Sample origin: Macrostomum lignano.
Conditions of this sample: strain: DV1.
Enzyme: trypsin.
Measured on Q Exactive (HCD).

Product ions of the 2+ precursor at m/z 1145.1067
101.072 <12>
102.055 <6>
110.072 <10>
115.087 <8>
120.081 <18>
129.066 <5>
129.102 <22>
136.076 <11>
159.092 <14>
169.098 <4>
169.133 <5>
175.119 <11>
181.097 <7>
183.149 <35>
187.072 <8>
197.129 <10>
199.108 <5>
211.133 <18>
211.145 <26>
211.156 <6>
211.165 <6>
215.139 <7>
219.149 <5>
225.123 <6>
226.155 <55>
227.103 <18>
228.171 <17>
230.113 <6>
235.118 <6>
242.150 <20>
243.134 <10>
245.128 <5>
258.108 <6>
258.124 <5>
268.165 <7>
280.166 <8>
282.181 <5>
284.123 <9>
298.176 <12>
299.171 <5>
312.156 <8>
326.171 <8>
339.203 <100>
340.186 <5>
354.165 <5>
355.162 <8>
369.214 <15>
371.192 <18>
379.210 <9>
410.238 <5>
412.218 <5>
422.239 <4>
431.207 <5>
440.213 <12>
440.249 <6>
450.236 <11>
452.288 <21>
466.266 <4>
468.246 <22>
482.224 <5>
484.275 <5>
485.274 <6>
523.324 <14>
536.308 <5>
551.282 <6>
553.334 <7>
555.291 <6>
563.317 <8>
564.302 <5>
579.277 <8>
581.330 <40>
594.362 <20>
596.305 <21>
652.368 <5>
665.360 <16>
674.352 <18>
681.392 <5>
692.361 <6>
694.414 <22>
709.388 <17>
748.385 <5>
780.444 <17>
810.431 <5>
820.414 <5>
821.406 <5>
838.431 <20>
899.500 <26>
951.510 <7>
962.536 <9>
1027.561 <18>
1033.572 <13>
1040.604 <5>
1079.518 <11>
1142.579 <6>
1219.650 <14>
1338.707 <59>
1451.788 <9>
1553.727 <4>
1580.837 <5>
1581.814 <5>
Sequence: AGEPLQLEIPVDGAPKPTVAWT (99%)
PTMs: none
Molecular formula: C105H165N25O32
Precursor error: -2.8 ppm
Intensity explained: 53%
Cleavages seen: 12 of 21
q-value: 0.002
Precursor neutral mass: 2288.199 Da
Termini: one end was not made by the enzyme
Ion assignments: y6 674.35; y8 899.50; y10 1027.56; y11 1142.58; y13 1338.71; y14 1451.79; y15 1580.84; b2 129.07; b3 258.11; b4 355.16; b5 468.25; b6 596.31; b7 709.39; b8 838.43; b9 951.51; y1-H2O 102.06; b5-H2O 450.24; b6-NH3 579.28; b7-NH3 692.36; b8-H2O 820.41; b8-NH3 821.41; a2 101.07; a3 230.11; a5 440.25; a7 681.39; a8 810.43; PTV-H2O internal 280.17; GEP internal 284.12; PTV internal 298.18; PVD internal 312.16; PLQ internal 339.20; EPL internal 340.19; PTVA internal 369.21; QLE internal 371.19; PVDGA internal 440.21; PLQL internal 452.29; LQLE internal 484.28; PKPTV internal 523.32; PTVAW internal 555.29; PLQLE internal 581.33; PKPTVA internal 594.36; PLQLEI internal 694.41; W immonium 159.09